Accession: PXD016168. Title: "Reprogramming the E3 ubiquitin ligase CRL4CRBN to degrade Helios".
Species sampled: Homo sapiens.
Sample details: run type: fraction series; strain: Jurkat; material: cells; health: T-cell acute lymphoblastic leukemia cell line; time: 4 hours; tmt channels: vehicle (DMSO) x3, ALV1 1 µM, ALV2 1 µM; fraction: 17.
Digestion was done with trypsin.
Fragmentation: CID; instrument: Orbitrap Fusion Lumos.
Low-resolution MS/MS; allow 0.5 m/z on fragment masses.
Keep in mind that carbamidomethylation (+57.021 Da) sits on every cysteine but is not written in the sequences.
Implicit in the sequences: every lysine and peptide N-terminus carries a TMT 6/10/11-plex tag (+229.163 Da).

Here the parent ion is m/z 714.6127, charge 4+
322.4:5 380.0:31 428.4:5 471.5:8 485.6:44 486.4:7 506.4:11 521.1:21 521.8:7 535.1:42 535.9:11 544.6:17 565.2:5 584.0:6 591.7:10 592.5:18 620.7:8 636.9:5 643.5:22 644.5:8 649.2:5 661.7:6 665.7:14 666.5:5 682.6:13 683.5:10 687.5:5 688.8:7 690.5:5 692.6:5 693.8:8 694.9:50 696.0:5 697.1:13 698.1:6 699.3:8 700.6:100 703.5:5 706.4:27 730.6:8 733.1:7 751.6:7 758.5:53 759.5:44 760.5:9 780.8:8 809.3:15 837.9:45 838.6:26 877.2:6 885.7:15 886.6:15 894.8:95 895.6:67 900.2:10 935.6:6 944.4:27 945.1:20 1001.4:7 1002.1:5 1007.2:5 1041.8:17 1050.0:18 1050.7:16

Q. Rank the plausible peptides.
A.
1. LYHDPNVNGGTELEPVEGNPYRR - almost certain

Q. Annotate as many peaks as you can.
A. y9 2+ at 544.6, y11 2+ at 665.7, y13 2+ at 780.8, y14 2+ at 809.3, y15 2+ at 837.9, y17 2+ at 944.4, y19 2+ at 1050.0, y22 3+ at 838.6, b2 at 506.4, b3 at 643.5, b3 2+ at 322.4, b4 at 758.5, b4 2+ at 380.0, b5 2+ at 428.4, b6 2+ at 485.6, b7 2+ at 535.1, b11 2+ at 699.3, b7-H2O at 1050.7, y16 2+ or b22 3+ at 894.8, b3 iso1 at 644.5

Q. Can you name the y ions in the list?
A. y9, y11, y13, y14, y15, y17, y19 and y22.